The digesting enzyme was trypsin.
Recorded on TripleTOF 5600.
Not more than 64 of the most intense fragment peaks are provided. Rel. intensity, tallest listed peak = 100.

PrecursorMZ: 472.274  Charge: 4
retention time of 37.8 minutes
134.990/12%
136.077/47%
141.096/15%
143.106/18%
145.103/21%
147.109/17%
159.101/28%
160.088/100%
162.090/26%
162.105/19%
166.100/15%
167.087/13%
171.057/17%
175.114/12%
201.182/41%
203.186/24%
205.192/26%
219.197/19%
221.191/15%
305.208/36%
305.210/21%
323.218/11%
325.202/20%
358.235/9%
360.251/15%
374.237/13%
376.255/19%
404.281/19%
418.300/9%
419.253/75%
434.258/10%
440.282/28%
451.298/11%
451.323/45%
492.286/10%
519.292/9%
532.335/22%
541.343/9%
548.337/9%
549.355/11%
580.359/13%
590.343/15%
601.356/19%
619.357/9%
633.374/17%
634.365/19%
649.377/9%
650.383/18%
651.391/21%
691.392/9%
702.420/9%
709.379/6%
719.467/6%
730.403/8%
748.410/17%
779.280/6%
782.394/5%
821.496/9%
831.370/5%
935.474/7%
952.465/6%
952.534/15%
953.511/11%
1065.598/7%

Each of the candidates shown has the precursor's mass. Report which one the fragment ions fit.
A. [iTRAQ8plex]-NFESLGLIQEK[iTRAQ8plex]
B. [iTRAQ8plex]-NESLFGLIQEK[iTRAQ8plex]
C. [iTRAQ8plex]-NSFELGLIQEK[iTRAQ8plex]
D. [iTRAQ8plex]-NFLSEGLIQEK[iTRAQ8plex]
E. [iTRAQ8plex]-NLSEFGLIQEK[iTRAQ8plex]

E.

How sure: 99%
Peak assignments:
y1 451.323
y2 580.359
y4 821.496
y8²⁺ 634.365
b1 419.253
b2 532.335
b4 748.410
b7 1065.598
y3-NH3 691.392
b3-H2O 601.356
b4-H2O 730.403
b6-NH3 935.474
whole tag 305.210